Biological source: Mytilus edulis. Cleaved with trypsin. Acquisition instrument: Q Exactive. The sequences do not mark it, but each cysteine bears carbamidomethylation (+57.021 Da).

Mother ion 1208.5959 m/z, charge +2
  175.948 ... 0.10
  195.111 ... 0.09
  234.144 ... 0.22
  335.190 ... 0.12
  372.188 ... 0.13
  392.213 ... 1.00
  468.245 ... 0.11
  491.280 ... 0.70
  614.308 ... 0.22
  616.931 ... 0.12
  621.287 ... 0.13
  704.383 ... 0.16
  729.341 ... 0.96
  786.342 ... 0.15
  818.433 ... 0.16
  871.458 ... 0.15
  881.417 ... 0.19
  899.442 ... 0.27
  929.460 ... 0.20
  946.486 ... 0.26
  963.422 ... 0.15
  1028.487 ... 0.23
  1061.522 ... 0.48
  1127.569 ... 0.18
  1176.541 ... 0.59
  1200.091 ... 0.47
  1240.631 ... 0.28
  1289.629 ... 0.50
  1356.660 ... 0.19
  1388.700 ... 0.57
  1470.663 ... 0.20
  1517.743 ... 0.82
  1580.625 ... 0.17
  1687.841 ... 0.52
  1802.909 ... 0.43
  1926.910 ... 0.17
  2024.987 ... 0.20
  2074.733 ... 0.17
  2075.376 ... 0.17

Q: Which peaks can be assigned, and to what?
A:
| m/z | ion |
|---|---|
| 234.144 | y2 |
| 335.190 | y3 |
| 372.188 | b3 |
| 392.213 | y4 |
| 468.245 | b4-NH3 |
| 491.280 | y5 |
| 614.308 | b5 |
| 704.383 | y7 |
| 729.341 | b6 |
| 818.433 | y8 |
| 899.442 | b8 |
| 929.460 | y9-NH3 |
| 946.486 | y9 |
| 1028.487 | b9 |
| 1061.522 | y10 |
| 1127.569 | b10 |
| 1176.541 | y11 |
| 1200.091 | precursor-NH3++ |
| 1240.631 | b11 |
| 1289.629 | y12 |
| 1388.700 | y13 |
| 1517.743 | y14 |
| 1687.841 | y16 |
| 2024.987 | b18 |

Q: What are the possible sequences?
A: KNELEDGIEVLDDQNNVVGTSK
ID confidence: 99%

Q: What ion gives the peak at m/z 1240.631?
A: Ion b11 is the peak at m/z 1240.631: the first 11 residues (KNELEDGIEVL), charge 1+.

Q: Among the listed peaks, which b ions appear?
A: b3, b5, b6, b8, b9, b10, b11 and b18.

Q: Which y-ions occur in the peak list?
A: y2, y3, y4, y5, y7, y8, y9, y10, y11, y12, y13, y14 and y16.

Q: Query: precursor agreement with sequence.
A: The deviation from the calculated m/z of 1208.5955 is +0.3 ppm.